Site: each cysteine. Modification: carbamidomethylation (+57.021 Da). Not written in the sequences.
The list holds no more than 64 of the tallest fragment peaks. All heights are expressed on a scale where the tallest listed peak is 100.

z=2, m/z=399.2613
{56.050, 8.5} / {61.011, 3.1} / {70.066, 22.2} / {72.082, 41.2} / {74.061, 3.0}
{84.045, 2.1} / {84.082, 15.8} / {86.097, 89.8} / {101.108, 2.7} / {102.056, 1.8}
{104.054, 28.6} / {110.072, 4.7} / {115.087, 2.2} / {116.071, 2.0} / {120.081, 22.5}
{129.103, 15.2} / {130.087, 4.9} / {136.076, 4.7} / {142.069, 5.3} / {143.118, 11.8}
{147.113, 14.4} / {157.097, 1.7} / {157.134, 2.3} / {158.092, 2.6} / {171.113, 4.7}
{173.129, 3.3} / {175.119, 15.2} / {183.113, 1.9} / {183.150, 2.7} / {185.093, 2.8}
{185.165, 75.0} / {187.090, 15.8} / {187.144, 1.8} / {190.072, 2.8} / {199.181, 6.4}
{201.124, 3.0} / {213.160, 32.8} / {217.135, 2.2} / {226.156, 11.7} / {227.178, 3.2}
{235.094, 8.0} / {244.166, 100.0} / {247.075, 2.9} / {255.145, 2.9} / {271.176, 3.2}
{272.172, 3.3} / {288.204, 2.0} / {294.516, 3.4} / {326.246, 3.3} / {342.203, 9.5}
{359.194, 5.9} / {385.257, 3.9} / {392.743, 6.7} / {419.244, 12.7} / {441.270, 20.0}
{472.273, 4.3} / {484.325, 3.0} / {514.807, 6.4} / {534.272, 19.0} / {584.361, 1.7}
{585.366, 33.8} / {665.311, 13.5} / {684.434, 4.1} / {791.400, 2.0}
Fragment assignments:
- y_1 +K, 147.113
- y_2 +P, 244.166
- y_3 +D, 359.194
- y_4 +I, 472.273
- y_5 +I, 585.366
- y_6 +V, 684.434
- b_2 +LV, 213.160
- b_3 +I, 326.246
- y_1-H2O, 129.103
- y_1-NH3, 130.087
- y_2-H2O, 226.156
- a_2, 185.165
- int II-CO, 199.181
- int II, 227.178
- int IID, 342.203
- int VIID, 441.270
- immonium P, 70.066
- immonium V, 72.082
- immonium K-NH3, 84.082
- immonium L/I, 86.097
- immonium K, 101.108
Best candidate: LVIIDPK
Estimated confidence: 0.99
Elemental formula: C38H68N8O10; Share of listed intensity explained: 67%; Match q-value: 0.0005; Organism: Sordaria macrospora; Neutral mass: 796.508 Da; Residues whose order the peaks leave open: none

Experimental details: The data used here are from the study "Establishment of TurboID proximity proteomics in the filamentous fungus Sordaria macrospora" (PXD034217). The sample originates from Sordaria macrospora. Protease for the digest: trypsin. Analysis was carried out on Q Exactive HF. Fragment peaks have been charge-reduced to 1+ wherever their charge could be determined.